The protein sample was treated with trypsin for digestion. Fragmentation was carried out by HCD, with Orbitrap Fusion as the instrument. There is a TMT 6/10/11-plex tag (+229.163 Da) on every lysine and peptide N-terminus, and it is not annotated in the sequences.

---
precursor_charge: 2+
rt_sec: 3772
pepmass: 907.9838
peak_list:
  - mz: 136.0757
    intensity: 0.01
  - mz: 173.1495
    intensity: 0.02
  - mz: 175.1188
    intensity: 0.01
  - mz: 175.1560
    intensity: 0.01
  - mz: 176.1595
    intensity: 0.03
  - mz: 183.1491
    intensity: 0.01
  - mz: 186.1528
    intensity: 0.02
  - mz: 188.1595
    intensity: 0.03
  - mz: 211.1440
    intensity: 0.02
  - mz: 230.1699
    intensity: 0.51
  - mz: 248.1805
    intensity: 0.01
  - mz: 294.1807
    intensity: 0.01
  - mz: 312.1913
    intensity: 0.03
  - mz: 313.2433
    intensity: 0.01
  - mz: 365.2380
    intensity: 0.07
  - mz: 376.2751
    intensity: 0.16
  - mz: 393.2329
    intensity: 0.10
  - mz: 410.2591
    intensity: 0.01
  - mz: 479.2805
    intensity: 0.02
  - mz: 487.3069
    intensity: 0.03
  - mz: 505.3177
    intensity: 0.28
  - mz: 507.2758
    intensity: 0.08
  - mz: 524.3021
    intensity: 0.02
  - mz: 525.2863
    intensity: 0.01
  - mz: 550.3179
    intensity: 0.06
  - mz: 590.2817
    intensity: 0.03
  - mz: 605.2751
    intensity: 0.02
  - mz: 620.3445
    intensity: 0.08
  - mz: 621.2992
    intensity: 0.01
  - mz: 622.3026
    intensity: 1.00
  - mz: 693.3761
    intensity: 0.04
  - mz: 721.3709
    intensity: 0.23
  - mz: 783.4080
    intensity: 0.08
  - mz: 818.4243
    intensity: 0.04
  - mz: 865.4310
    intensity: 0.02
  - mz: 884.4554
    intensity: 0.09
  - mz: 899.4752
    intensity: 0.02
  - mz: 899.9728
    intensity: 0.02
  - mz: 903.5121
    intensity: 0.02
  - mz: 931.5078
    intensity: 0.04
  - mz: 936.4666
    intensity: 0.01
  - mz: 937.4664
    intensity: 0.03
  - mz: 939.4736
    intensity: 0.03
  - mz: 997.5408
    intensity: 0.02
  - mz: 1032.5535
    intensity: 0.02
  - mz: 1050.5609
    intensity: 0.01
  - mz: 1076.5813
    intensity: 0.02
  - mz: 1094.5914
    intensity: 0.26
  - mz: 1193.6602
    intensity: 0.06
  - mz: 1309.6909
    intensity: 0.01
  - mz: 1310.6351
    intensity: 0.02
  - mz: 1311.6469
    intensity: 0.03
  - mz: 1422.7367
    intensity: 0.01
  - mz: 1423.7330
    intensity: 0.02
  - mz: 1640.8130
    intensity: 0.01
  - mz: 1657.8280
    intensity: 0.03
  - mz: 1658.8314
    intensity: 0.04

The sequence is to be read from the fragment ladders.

Precursor record: m/z 907.9838 | charge 2+ | neutral mass 1813.953 Da.

y-ion ladder, read starting at the C-terminus, from H2O plus a proton (19.018):
y1 376.2751: +357.2573 = K(+229.16)
y2 505.3177: +129.0426 = E
y3 620.3445: +115.0268 = D
y4 783.4080: +163.0635 = Y
y5 884.4554: +101.0474 = T
y6 997.5408: +113.0854 = L/I
y7 1094.5914: +97.0506 = P
y8 1193.6602: +99.0688 = V
y10 1422.7367: +229.0765 = perhaps D + N (order unknown)
From the last y ion to the intact peptide (MH+): 392.22 = Y with the terminal +229.16

The b series goes from the N-terminus, and its starting value is a proton (1.007):
b1 393.2329: +392.2256 = Y with the terminal +229.16
b2 507.2758: +114.0429 = N
b3 622.3026: +115.0268 = D
b4 721.3709: +99.0683 = V
b5 818.4243: +97.0534 = P
b6 931.5078: +113.0835 = L/I
b7 1032.5535: +101.0457 = T
b9 1310.6351: +278.0816 = perhaps D + Y, or M + M(+15.99) (order unknown)
Last b -> MH+ - H2O (whole peptide): 486.31 = perhaps E + K(+229.16) (order unknown)

The spectrum is assigned to YNDVPLTYDEK, calculated mass 1813.950 Da. The steps do not tell L from I, so the letters chosen there are not shown by the ladders.

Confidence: very strong
Labelled peaks:
  136.0757 imm. Y
  183.1491 int(PL-CO)
  211.1440 int(PL)
  230.1699 whole tag
  294.1807 int(PLT-H2O)
  312.1913 int(PLT)
  365.2380 a1
  376.2751 y1
  393.2329 b1
  479.2805 a2
  487.3069 y2-H2O
  505.3177 y2
  507.2758 b2
  590.2817 int(PLTYD)
  605.2751 b3-NH3
  620.3445 y3
  622.3026 b3
  693.3761 a4
  721.3709 b4
  783.4080 y4
  818.4243 b5
  884.4554 y5
  899.4752 parent-NH3^2
  899.9728 parent-NH3^2 M+1
  903.5121 a6
  931.5078 b6
  997.5408 y6
  1032.5535 b7
  1076.5813 y7-H2O
  1094.5914 y7
  1193.6602 y8
  1310.6351 b9
  1422.7367 y10
  1423.7330 y10 M+1